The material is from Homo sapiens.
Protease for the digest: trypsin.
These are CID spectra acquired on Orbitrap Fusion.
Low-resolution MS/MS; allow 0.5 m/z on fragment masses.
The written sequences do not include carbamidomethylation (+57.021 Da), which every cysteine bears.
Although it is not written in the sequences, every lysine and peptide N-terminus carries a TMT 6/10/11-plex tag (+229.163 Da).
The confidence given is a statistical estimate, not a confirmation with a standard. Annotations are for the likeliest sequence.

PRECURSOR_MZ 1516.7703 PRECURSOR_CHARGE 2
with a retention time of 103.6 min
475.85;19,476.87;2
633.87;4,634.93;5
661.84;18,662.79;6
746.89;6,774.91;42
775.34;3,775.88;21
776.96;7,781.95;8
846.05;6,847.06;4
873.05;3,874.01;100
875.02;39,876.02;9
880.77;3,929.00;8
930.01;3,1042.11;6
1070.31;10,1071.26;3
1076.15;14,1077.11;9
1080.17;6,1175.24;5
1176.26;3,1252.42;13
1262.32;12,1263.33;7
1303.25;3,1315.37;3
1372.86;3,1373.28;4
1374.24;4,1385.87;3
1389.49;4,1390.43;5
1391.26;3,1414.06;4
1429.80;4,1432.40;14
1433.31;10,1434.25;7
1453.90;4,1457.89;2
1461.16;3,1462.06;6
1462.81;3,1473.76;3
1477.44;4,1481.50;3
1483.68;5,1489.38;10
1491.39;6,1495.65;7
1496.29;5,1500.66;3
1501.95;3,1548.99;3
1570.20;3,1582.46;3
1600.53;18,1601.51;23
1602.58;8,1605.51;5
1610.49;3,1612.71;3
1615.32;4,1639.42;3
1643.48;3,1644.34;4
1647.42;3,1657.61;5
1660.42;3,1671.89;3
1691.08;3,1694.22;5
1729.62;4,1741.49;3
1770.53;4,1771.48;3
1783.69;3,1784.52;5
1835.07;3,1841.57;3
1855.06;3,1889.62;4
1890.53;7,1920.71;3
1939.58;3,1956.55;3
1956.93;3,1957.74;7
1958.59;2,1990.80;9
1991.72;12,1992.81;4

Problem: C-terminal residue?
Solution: Lysine, i.e. K.

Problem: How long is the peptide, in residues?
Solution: Peptide length = 22 residues.

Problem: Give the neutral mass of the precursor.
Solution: That works out to 3031.526 Da: (m/z − 1.00728) × 2.

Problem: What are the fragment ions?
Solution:
y4	634.93
y5 +F	781.95
y6 +F	929.00
y7 +F	1076.15
y8 +V	1175.24
y9 +S	1262.32
y10 +Q	1390.43
y12 +PI	1600.53
y13 +E	1729.62
y14 +C	1889.62
y15 +T	1990.80
b2 +MD	475.85
b3 +W	661.84
b4 +L	774.91
b5 +V	874.01
b7 +PA	1042.11
b9 +TC	1303.25
b10 +E	1432.40
b13 +PIQ	1770.53
b15 +SV	1956.55
y10-NH3	1373.28
y12-H2O	1582.46
b15-NH3	1939.58
a3	633.87
a5	846.05
b2 iso1	476.87
b3 iso1	662.79
b5 iso1	875.02
y6 iso1	930.01
y7 iso1	1077.11
y8 iso1	1176.26
y9 iso1	1263.33
y10 iso1	1391.26
b10 iso1	1433.31
y12 iso1	1601.51
b13 iso1	1771.48
y15 iso1	1991.72

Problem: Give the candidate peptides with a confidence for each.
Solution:
  MDWLVPATCEPIQSVFFFSGDK - 0.99

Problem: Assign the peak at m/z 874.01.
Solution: The peak at m/z 874.01 is b5: the first 5 residues (MDWLV), charge 1+.

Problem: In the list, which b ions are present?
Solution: b2, b3, b4, b5, b7, b9, b10, b13 and b15.